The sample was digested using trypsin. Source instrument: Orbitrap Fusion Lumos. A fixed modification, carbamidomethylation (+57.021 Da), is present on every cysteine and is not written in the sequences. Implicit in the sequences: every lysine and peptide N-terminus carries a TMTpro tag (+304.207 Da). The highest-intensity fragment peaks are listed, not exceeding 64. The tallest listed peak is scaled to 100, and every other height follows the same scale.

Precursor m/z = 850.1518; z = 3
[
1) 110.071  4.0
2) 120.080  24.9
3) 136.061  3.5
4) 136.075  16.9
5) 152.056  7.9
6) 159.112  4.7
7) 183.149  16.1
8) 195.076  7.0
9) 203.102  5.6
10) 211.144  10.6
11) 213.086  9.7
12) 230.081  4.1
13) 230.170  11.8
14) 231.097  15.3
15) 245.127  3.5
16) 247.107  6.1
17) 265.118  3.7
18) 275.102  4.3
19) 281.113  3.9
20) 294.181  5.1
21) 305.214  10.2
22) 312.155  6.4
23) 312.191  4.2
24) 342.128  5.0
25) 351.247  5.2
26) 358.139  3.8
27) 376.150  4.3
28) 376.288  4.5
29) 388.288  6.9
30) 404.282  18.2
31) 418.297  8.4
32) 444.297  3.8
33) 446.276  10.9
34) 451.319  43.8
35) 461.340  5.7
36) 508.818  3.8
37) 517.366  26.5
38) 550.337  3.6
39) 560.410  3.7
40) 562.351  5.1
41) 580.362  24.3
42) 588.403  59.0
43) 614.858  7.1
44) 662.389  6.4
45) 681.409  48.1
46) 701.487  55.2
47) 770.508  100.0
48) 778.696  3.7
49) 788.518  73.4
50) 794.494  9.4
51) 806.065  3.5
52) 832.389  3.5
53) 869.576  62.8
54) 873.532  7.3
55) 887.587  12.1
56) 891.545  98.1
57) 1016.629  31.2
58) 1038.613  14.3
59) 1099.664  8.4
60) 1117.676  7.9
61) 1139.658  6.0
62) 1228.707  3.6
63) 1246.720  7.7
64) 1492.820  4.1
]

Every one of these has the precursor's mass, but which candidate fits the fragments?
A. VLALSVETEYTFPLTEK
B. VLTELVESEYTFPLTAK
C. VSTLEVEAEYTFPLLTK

It's A: VLALSVETEYTFPLTEK.

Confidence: 99%
Labelled peaks: {"451.32": "y1", "580.36": "y2", "681.41": "y3", "794.49": "y4", "891.55": "y5", "446.28": "y5 2+", "1038.61": "y6", "1139.66": "y7", "404.28": "b1", "517.37": "b2", "588.40": "b3", "701.49": "b4", "788.52": "b5", "887.59": "b6", "1016.63": "b7", "1117.68": "b8", "1246.72": "b9", "562.35": "y2-H2O", "873.53": "y5-H2O", "770.51": "b5-H2O", "869.58": "b6-H2O", "1099.66": "b8-H2O", "1228.71": "b9-H2O", "1492.82": "b11-H2O", "376.29": "a1", "560.41": "a3", "183.15": "int PL-CO", "203.10": "int ET-CO", "211.14": "int PL", "213.09": "int ET-H2O", "231.10": "int ET", "245.13": "int FP", "247.11": "int YT-H2O", "265.12": "int YT", "294.18": "int PLT-H2O", "312.19": "int PLT", "120.08": "immonium F", "136.08": "immonium Y", "305.21": "whole tag"}